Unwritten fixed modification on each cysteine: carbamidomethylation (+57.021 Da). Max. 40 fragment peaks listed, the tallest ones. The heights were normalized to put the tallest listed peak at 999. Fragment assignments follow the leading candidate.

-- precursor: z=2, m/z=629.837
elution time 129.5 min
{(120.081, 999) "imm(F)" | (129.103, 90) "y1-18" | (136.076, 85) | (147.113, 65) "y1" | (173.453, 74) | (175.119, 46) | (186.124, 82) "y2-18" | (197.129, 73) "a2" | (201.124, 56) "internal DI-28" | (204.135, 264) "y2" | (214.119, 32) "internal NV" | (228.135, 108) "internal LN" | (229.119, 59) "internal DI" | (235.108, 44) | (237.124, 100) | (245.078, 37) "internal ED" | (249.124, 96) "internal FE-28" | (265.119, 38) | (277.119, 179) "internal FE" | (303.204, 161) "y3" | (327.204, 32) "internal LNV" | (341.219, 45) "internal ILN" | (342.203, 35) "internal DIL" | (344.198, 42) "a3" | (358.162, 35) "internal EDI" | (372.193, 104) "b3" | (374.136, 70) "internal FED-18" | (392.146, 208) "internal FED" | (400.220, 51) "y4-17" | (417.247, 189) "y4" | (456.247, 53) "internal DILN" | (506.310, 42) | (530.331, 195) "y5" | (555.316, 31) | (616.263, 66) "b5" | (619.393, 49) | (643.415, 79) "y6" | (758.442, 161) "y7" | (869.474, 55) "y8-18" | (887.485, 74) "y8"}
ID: [Gln->pyro-Glu]-QLFEDILNVGK (99%)
Modifications: cyclisation to pyroglutamate on the N-terminus; Molecular formula: C58H91N13O18; Calculated monoisotopic mass: 1257.6605 Da; Explained intensity: 88%; Bond coverage: 8 of 10; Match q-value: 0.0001; Source protein: DUF4357 domain-containing protein (HMPREF0397_1328, D5RDP3); Residues: 37-47; Species: Fusobacterium nucleatum; Neutral mass: 1257.659 Da

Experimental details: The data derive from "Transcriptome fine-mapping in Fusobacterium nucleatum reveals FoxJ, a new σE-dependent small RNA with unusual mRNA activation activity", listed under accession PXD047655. The sample was prepared from Fusobacterium nucleatum subsp. nucleatum ATCC 23726. Sample conditions: strain: ATCC 23726; material: cells; genome: NZ_CP028109.1. The peptides result from digestion with trypsin. The instrument in this experiment was Orbitrap Fusion; ions were fragmented by HCD.